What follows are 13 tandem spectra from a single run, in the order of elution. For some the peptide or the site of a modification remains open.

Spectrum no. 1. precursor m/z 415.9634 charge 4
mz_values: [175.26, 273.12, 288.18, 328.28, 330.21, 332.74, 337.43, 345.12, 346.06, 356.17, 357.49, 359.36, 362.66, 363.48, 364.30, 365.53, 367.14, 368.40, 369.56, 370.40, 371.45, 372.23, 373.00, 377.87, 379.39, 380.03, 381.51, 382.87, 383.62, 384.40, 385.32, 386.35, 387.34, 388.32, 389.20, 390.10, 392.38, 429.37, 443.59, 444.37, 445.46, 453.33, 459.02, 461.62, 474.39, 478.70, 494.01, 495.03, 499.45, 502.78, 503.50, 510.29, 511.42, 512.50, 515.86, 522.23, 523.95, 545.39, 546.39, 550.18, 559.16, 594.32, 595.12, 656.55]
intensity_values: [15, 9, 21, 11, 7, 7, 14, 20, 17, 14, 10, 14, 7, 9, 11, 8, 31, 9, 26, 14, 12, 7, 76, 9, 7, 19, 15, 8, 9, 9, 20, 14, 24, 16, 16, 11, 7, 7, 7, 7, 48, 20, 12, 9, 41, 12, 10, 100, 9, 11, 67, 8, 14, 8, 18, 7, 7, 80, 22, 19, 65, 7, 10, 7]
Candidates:
1. [Carbamidomethyl]-NRC[Carbamidomethyl]KGTDVQAWIR: 40%
2. NRC[Carbamidomethyl]KGTD[Carbamidomethyl]VQAWIR: 15%
3. NRC[Carbamidomethyl]K[Carbamidomethyl]GTDVQAWIR: 15%
These differ only in where the modification sits.
Interpreted peaks (top candidate): 175.26 = y1 | 288.18 = y2 | 328.28 = b2 | 337.43 = b5++ or y5++ | 373.00 = b9+++ | 444.37 = y7++ | 445.46 = b7++ or y11+++ | 474.39 = y3 | 495.03 = y8++ or b8++ | 545.39 = y4 | 546.39 = y4 iso1 | 559.16 = b9++ | 594.32 = b10++

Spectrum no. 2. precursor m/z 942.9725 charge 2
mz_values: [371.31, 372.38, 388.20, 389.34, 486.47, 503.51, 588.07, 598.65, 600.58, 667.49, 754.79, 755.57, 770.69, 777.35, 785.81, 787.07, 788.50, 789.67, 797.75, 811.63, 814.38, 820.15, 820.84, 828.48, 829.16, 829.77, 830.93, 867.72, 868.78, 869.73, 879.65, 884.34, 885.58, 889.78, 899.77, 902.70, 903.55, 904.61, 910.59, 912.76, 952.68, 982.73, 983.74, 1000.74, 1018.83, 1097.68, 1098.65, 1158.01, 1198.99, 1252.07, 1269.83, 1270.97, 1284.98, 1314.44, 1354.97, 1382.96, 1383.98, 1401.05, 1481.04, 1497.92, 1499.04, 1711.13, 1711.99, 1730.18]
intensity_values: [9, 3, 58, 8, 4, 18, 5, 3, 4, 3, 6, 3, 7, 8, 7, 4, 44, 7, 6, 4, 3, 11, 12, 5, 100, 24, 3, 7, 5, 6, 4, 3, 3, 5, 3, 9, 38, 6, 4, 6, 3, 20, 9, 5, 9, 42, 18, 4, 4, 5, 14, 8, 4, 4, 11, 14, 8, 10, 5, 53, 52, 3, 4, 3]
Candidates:
1. VESPQGLRDDTALN[Deamidated]NVR: 98%
PTMs: deamidation on N14 | Molecular formula: C77H129N25O30 | Calculated monoisotopic mass: 1883.9337 Da
Interpreted peaks: 371.31 = y3-NH3 | 388.20 = y3 | 389.34 = y3 iso1 | 486.47 = y4-NH3 | 503.51 = y4 | 588.07 = y10++ | 770.69 = y7-H2O | 785.81 = y14++ | 788.50 = y7 | 789.67 = y7 iso1 | 820.15 = y15-H2O++ | 829.16 = y15++ | 867.72 = b8 | 868.78 = b8 iso1 | 903.55 = y8 | 904.61 = y8 iso1 | 982.73 = b9 | 983.74 = b9 iso1 | 1000.74 = y9-H2O | 1018.83 = y9 | 1097.68 = b10 | 1098.65 = b10 iso1 | 1269.83 = b12 | 1354.97 = a13 | 1382.96 = b13 | 1383.98 = b13 iso1 | 1481.04 = b14-NH3 | 1497.92 = b14 | 1499.04 = b14 iso1 | 1711.13 = b16 | 1711.99 = b16 iso1

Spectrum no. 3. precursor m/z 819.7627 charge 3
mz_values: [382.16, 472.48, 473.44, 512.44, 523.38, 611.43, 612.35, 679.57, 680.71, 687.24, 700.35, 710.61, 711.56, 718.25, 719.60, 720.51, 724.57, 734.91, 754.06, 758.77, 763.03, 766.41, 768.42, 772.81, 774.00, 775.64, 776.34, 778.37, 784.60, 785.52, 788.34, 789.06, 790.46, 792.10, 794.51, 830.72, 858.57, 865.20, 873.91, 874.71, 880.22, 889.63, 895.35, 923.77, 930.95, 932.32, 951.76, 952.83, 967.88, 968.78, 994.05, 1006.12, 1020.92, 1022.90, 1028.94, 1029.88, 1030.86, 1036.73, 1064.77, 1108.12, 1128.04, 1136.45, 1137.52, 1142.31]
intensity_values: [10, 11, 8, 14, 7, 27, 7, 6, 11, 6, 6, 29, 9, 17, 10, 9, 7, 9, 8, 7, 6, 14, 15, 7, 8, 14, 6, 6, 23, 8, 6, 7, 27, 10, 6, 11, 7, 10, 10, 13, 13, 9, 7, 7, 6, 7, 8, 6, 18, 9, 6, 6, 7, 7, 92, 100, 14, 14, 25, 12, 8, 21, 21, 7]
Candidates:
1. AVAGSHPVAVQ[Deamidated]C[Carbamidomethyl]QEAQLVVTVHR: 55%
2. AVAGSHPVAVQC[Carbamidomethyl]Q[Deamidated]EAQLVVTVHR: 25%
3. AVAGSHPVAVQC[Carbamidomethyl]QEAQLVVTVHR as its M+1 isotope: 15%
Interpreted peaks (top candidate): 512.44 = y4 | 523.38 = b6 | 611.43 = y5 | 612.35 = y5 iso1 | 710.61 = y6 | 711.56 = y6 iso1 | 719.60 = b8 | 754.06 = b15++ | 790.46 = b9 | 874.71 = b17++ | 889.63 = b10 | 951.76 = y8 | 1036.73 = y18++ | 1064.77 = b21-H2O++ | 1142.31 = b22++

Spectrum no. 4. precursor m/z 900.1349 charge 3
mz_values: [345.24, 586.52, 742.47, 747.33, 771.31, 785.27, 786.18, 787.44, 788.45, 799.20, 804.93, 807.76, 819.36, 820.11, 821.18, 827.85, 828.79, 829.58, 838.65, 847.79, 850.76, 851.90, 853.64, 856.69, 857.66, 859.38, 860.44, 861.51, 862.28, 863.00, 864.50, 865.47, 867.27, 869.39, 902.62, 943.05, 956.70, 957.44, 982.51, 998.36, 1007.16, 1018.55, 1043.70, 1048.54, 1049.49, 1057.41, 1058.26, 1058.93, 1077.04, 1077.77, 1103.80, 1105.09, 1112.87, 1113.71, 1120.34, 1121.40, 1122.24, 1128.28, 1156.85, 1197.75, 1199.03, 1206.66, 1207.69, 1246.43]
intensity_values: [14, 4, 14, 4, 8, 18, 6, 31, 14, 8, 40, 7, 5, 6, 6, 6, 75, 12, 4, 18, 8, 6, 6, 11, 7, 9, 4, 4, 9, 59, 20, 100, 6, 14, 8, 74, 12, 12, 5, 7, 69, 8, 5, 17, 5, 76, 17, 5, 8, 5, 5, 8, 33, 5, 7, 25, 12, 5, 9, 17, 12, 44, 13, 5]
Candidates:
1. IC[Propionamide]GLQTKVESPQGLRDDTALNNVR: 35%
Interpreted peaks: 345.24 = b3 | 785.27 = y14++ | 787.44 = y7 | 788.45 = y7 iso1 | 804.93 = y22+++ | 828.79 = y15++ | 902.62 = y8 | 956.70 = b17++ | 1043.70 = b9 | 1048.54 = y19-NH3++ or y19-H2O++ | 1057.41 = y19++ | 1121.40 = y20++

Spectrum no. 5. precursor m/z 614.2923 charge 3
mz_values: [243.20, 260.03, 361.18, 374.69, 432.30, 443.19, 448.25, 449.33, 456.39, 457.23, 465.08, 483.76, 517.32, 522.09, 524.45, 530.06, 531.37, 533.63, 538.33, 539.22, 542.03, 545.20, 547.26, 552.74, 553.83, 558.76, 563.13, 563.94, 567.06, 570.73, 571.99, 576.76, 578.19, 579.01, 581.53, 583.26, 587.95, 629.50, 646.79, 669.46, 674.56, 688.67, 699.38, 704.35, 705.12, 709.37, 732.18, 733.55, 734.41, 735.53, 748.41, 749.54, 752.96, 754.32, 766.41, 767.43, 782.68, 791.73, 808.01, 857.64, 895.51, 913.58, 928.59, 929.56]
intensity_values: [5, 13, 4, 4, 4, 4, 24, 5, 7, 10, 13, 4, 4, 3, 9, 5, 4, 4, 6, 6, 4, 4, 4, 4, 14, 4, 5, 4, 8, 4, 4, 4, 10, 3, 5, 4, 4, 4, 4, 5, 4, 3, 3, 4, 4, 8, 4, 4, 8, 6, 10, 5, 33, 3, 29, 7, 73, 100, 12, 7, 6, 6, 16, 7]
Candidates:
1. VC[Carbamidomethyl]PK[Carbamidomethyl]PFAAFGTC[Carbamidomethyl]SWR: 70%
Interpreted peaks: 260.03 = b2 | 361.18 = y2 | 448.25 = y3 | 449.33 = y3 iso1 | 457.23 = y7++ | 465.08 = b8++ | 524.45 = b4-H2O | 709.37 = y5 | 748.41 = y6-H2O | 749.54 = y6-H2O iso1 | 766.41 = y6 | 767.43 = y6 iso1 | 782.68 = y13-H2O++ | 791.73 = y13++ | 857.64 = b7 | 913.58 = y7 | 928.59 = b8 | 929.56 = b8 iso1

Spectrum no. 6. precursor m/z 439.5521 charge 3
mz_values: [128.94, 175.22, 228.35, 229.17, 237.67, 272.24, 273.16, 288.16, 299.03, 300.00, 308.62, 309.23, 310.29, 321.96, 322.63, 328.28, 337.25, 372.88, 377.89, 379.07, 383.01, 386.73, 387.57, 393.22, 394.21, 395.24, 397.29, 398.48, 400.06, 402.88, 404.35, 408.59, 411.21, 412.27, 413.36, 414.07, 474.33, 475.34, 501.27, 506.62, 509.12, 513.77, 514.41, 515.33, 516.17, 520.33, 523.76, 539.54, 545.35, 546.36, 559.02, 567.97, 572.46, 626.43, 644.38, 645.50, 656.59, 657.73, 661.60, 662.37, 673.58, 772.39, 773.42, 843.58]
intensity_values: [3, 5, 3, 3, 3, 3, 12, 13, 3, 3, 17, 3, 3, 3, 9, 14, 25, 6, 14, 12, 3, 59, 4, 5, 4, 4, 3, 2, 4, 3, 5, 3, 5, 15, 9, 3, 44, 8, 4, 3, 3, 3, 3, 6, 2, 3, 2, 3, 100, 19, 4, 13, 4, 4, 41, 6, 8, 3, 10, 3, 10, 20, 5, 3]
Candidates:
1. C[Pyro-carbamidomethyl]KGTDVQAWIR: 70%
Interpreted peaks: 175.22 = y1 | 272.24 = b2 | 273.16 = b5++ or y4++ | 288.16 = y2 | 322.63 = b6++ | 337.25 = y5++ | 377.89 = b7-H2O++ or y6-H2O++ | 386.73 = y6++ or b7++ | 412.27 = b4-H2O | 474.33 = y3 | 475.34 = y3 iso1 | 545.35 = y4 | 546.36 = y4 iso1 | 644.38 = b6 | 645.50 = b6 iso1 | 673.58 = y5 | 772.39 = b7 or y6

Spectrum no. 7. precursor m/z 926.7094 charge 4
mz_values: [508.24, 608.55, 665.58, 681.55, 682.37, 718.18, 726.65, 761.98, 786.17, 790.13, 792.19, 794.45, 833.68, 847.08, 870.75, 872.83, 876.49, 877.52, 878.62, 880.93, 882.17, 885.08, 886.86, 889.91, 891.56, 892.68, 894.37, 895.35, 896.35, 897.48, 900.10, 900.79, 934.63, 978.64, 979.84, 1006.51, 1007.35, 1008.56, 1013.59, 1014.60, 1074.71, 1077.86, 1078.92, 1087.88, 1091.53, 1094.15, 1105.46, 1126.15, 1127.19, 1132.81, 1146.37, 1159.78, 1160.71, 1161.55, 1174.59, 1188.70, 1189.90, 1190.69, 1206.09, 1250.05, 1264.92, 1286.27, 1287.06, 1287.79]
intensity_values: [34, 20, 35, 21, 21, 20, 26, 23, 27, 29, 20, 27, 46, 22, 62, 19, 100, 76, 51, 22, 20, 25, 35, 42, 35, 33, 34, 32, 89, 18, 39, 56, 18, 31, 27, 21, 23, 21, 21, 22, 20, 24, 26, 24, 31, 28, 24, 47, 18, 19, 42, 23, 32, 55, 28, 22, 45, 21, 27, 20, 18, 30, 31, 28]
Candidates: no peptide assigned

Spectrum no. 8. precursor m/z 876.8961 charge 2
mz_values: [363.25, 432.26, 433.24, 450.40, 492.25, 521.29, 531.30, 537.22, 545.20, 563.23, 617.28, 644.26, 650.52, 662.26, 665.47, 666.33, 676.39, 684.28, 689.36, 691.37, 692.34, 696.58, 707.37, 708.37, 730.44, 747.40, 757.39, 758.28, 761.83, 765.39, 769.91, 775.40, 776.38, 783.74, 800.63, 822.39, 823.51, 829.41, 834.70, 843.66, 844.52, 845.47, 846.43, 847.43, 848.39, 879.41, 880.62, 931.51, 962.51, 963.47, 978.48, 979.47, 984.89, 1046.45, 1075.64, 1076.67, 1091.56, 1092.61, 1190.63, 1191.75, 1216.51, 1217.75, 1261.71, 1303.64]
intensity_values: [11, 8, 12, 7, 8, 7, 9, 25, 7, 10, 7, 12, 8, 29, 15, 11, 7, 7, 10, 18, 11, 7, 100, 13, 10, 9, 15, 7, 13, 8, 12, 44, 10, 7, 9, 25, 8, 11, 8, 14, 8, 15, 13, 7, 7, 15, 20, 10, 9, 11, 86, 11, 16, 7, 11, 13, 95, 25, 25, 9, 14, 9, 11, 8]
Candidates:
1. C[Carbamidomethyl]SDEAVLVGDGLSW[Dioxidation]GR: 85%
PTMs: carbamidomethylation on C1 and dioxidation on W14 | Molecular formula: C72H113N21O28S | Calculated monoisotopic mass: 1751.7785 Da
Interpreted peaks: 363.25 = b3 | 432.26 = y3-H2O | 433.24 = y3-NH3 | 450.40 = y3 | 492.25 = b4 | 537.22 = y4 | 545.20 = b5-H2O | 563.23 = b5 | 644.26 = b6-H2O | 662.26 = b6 | 689.36 = y6-H2O | 707.37 = y6 | 708.37 = y6 iso1 | 747.40 = a7 | 757.39 = b7-H2O | 775.40 = b7 | 776.38 = b7 iso1 | 822.39 = y7 | 823.51 = y7 iso1 | 879.41 = y8 | 931.51 = b9 | 978.48 = y9 | 979.47 = y9 iso1 | 1046.45 = b10 | 1091.56 = y10 | 1092.61 = y10 iso1 | 1190.63 = y11 | 1191.75 = y11 iso1 | 1216.51 = b12 | 1261.71 = y12 | 1303.64 = b13

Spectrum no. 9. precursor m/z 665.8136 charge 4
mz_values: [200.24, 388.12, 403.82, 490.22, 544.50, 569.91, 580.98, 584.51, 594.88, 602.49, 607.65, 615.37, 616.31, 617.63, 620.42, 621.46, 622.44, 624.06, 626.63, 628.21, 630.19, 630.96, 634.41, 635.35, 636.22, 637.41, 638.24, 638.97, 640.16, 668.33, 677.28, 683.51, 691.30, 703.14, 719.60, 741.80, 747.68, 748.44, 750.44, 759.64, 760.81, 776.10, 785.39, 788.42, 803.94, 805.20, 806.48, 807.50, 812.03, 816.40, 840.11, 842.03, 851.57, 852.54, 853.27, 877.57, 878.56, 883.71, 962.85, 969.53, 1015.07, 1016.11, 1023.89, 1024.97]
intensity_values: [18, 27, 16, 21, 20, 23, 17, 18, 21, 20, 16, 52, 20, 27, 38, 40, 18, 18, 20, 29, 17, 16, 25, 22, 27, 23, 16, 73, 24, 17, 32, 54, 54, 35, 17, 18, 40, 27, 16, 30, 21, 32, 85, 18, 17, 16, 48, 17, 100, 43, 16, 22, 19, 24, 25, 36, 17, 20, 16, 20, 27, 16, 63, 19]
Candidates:
1. NLC[Carbamidomethyl]NIPC[Carbamidomethyl]SALLSSDITASVNC[Carbamidomethyl]AKK plus an aluminium ion in place of three protons (+23.958 Da), site not determined: 90%
Interpreted peaks: 200.24 = a2 | 403.82 = y7++ | 615.37 = b5 | 616.31 = b5 iso1 | 620.42 = y5 | 703.14 = y13++ | 719.60 = y6 | 759.64 = y14++ | 785.39 = b14++ | 806.48 = y7 | 807.50 = y7 iso1 | 812.03 = y22+++ | 816.40 = y15++ | 842.03 = b15++ | 851.57 = y16++ | 877.57 = y8 | 878.56 = y8 iso1 | 1023.89 = y19++

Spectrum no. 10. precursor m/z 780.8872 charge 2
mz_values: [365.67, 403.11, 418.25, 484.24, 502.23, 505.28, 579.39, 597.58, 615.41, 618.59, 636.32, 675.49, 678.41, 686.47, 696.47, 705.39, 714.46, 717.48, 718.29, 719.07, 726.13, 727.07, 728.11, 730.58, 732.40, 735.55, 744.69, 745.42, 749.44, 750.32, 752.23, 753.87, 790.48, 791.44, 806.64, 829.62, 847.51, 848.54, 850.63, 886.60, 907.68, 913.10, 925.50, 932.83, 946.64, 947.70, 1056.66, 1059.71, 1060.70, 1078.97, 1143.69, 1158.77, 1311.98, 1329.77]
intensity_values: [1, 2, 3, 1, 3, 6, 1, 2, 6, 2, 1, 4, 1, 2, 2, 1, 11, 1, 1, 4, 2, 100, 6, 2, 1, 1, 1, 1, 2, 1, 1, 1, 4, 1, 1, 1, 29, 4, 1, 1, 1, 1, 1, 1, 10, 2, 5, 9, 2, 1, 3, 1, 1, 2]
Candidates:
1. SDEAVLVGDGLSWGR: 99%
PTMs: none | Molecular formula: C67H105N19O24 | Calculated monoisotopic mass: 1559.7580 Da
Interpreted peaks: 418.25 = y3 | 502.23 = b5 | 505.28 = y4 | 597.58 = b6-H2O | 615.41 = b6 | 675.49 = y6 | 696.47 = b7-H2O | 714.46 = b7 | 790.48 = y7 | 791.44 = y7 iso1 | 847.51 = y8 | 848.54 = y8 iso1 | 946.64 = y9 | 947.70 = y9 iso1 | 1056.66 = b11 | 1059.71 = y10 | 1060.70 = y10 iso1 | 1143.69 = b12

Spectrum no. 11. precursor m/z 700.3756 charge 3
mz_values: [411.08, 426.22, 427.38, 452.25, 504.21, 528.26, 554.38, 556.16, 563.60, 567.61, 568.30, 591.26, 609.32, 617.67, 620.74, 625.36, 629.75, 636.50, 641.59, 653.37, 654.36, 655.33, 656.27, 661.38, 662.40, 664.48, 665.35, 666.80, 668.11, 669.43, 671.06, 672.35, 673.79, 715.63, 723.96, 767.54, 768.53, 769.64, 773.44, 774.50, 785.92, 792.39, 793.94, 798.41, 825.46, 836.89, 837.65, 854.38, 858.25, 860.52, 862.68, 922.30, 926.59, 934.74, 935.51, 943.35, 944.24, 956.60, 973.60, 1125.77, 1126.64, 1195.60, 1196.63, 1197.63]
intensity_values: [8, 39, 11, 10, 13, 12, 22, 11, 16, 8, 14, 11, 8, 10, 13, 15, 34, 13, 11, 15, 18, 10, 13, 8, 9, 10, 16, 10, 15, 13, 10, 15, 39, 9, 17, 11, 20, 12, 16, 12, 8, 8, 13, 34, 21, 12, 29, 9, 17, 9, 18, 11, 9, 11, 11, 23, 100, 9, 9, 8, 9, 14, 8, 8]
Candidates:
1. LVYENQLISTID[Carbamidomethyl]VQPGPR: 70%
Interpreted peaks: 426.22 = y4 | 427.38 = y4 iso1 | 554.38 = y5 | 620.74 = y11++ | 653.37 = y6 | 723.96 = b12++ | 773.44 = b13++ | 798.41 = y14++ | 825.46 = y7 | 837.65 = b14++ | 860.52 = b7 | 862.68 = y15++ | 944.24 = y16++ | 973.60 = b8 | 1126.64 = y10

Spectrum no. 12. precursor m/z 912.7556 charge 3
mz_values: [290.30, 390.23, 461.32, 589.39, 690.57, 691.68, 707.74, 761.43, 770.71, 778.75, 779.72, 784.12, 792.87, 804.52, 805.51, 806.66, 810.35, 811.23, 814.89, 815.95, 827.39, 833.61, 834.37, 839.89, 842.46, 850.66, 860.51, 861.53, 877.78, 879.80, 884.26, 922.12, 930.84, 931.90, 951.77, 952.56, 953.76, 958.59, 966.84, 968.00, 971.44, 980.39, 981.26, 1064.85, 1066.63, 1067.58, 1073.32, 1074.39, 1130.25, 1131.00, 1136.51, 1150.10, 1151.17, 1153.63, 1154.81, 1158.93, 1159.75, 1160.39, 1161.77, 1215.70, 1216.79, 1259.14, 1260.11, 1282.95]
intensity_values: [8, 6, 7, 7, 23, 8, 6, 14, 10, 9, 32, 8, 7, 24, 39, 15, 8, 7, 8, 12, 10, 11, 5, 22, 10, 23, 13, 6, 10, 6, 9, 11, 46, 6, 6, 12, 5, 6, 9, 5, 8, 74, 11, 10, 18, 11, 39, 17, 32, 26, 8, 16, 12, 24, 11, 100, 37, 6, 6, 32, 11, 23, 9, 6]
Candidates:
1. GYSLGNWVC[Carbamidomethyl]AAKFESNFN[Deamidated]TQATNR: 65%
2. GYSLGNWVC[Carbamidomethyl]AAKFESN[Deamidated]FNTQATNR: 30%
These differ only in where the modification sits.
Interpreted peaks (top candidate): 290.30 = b3-H2O | 390.23 = y3 | 461.32 = y4 | 589.39 = y5 | 690.57 = y6 | 691.68 = y6 iso1 | 761.43 = b7-NH3 | 770.71 = y13-H2O++ | 779.72 = y13++ | 805.51 = y7 | 806.66 = y7 iso1 | 814.89 = y14++ | 850.66 = y15++ | 860.51 = b8-NH3 | 861.53 = b8-NH3 iso1 | 930.84 = y16++ | 952.56 = y8 | 953.76 = y8 iso1 | 966.84 = b17++ | 980.39 = y17++ | 1066.63 = y9 | 1067.58 = y9 iso1 | 1073.32 = y18++ | 1130.25 = y19++ | 1136.51 = y10-NH3 | 1153.63 = y10 | 1154.81 = y10 iso1 | 1158.93 = y20++ | 1161.77 = b11-H2O

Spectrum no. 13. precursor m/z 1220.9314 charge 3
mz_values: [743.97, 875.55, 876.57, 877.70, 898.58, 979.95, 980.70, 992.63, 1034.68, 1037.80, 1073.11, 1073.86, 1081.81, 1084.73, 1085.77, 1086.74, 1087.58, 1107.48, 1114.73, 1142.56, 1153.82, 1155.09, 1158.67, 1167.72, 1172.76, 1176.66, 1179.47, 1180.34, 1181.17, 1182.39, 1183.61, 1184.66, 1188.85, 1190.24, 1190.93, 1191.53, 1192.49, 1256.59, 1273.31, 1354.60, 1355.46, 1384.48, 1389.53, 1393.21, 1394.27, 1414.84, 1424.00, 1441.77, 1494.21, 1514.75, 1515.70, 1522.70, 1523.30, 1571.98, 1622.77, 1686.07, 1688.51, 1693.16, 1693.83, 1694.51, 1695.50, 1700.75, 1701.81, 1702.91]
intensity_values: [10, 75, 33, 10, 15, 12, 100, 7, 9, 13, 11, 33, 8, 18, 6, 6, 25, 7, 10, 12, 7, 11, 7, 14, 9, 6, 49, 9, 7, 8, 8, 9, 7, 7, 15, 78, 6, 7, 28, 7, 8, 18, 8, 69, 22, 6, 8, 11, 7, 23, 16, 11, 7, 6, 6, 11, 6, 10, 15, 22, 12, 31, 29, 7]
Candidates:
1. IATDESYSSYYPDADYPLVKVLRDPIYVEVR with an aluminium ion in place of three protons (+23.958 Da) (unlocalised): 40%
Interpreted peaks: 743.97 = y12++ | 875.55 = y7 | 876.57 = y7 iso1 | 898.58 = y15++ | 979.95 = y16++ | 1037.80 = y17++ | 1073.11 = y18++ | 1142.56 = y19++ | 1191.53 = y20++ | 1522.70 = y25++ | 1688.51 = y28++ | 1694.51 = b29++

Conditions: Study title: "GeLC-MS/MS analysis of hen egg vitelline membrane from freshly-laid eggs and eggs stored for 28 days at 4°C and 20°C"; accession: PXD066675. Taxon: Gallus gallus. The study asks how the proteome of the hen egg vitelline membrane changes during 28 days of egg storage at 4 °C and at 20 °C. Membranes from freshly laid eggs and from stored eggs were pooled (six pools of four eggs per condition) and analysed by label-free GeLC-MS/MS in technical triplicate. Recorded for this sample: strain: Lohmann Tradition laying hens; material: egg vitelline membrane; time: 28 days storage; treatment: storage at 4 °C. Enzyme used for proteolysis: trypsin. Acquisition instrument: LTQ Orbitrap Velos. Fragment masses are of low resolution, good to about 0.5 m/z.